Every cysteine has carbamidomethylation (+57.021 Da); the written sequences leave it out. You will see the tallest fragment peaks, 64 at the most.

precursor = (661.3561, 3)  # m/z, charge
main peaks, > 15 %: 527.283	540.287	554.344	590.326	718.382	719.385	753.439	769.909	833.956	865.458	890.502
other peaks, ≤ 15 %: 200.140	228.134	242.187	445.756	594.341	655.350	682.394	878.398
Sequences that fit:
1. SDLKTAALEYHAQPRPGK (confidence 90%)
Modified residues: none; Elemental formula: C87H140N26O27; Monoisotopic mass: 1981.0381 Da; Intensity explained: 73%; Species: Pseudomonas putida; Neutral mass: 1981.046 Da; Residues whose order the peaks leave open: S1-L3, A6-E9, P14-K18
Annotated peaks: 554.34 y5; 682.39 y6; 753.44 y7; 890.50 y8; 445.76 y8(2+); 527.28 y9(2+); 719.39 y13(2+); 769.91 y14(2+); 833.96 y15(2+); 655.35 p-H2O(3+); 242.19 internal LK

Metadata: This one is from Pseudomonas putida KT2440. The sample: strain: PaW85 (KT2440 isogenic); material: whole cells; genotype: wild type; medium: M9 glucose + casamino acids; time: mid-log phase. The digesting enzyme was trypsin. MS instrument: LTQ Orbitrap XL.